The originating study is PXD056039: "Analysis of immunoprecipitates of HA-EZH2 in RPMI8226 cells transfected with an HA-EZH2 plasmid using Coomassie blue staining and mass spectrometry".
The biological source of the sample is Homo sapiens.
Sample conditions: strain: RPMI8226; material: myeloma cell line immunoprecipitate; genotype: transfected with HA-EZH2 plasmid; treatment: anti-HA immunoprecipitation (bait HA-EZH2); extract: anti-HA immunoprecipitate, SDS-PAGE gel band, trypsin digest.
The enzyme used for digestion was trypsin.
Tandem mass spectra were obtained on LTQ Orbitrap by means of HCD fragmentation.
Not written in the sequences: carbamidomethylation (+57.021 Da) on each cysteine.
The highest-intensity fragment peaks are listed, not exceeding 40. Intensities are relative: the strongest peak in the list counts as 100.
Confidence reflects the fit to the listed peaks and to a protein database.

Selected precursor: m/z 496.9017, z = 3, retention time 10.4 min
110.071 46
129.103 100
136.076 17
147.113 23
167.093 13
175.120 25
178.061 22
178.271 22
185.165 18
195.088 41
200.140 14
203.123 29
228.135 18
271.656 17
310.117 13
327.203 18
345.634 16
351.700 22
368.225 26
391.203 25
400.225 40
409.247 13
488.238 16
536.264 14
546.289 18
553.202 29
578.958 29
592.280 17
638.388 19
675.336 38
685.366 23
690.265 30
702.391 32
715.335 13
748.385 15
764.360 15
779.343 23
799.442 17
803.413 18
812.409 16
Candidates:
1. GHDAGDHPPITPM(+15.99)K [0.99]
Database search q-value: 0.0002 | Protein match: DNA topoisomerase 3-beta-1 (TOP3B, O95985) | Protein positions: 381-394 | Neutral mass: 1487.683 Da | Residues the ladder does not order: G1-H2, A4-D6, P9-T11, P12-M13
Identified fragments:
110.071 46 Imm-H
129.103 100 y1-H2O
136.076 17 n/a
147.113 23 y1
167.093 13 a2
175.120 25 n/a
178.061 22 n/a
178.271 22 n/a
185.165 18 n/a
195.088 41 b2
200.140 14 n/a
203.123 29 n/a
228.135 18 n/a
271.656 17 n/a
310.117 13 b3
327.203 18 y3-CH4SO
345.634 16 b7(2+)
351.700 22 y6(2+)
368.225 26 y7-CH4SO(2+)
391.203 25 y3
400.225 40 y7(2+)
409.247 13 int. PPIT
488.238 16 n/a
536.264 14 n/a
546.289 18 n/a
553.202 29 b6
578.958 29 n/a
592.280 17 n/a
638.388 19 y6-CH4SO
675.336 38 n/a
685.366 23 y6-NH3
690.265 30 b7
702.391 32 y6
715.335 13 n/a
748.385 15 n/a
764.360 15 n/a
779.343 23 n/a
799.442 17 y7
803.413 18 n/a
812.409 16 n/a